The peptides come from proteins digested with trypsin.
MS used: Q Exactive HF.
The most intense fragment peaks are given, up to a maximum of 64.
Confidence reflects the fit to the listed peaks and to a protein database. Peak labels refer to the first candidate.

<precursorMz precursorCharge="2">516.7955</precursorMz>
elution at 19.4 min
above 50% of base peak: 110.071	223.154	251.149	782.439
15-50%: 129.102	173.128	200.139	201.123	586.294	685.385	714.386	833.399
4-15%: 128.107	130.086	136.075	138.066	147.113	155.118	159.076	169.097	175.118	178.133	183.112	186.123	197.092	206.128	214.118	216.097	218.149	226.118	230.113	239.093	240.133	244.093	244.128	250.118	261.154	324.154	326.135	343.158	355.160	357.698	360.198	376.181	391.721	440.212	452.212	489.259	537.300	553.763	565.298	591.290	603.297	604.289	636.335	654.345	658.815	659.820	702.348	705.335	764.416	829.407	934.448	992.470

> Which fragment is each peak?
147.113 y1; 218.149 y2; 685.385 y6; 782.439 y7; 391.721 y7²⁺; 251.149 b2; 702.348 b6; 129.102 y1-H2O; 130.086 y1-NH3; 200.139 y2-H2O; 201.123 y2-NH3; 223.154 a2; 324.154 internal-PPE; 355.160 internal-PEQ; 452.212 internal-PPEQ; 565.298 internal-PPEQI; 636.335 internal-PPEQIA; 110.071 H immonium

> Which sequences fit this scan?
1. HLPPEQIAK, probability 0.99

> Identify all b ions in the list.
b2 and b6.

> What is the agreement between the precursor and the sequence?
Compared with the calculated m/z (516.7955), the error amounts to +0.1 ppm.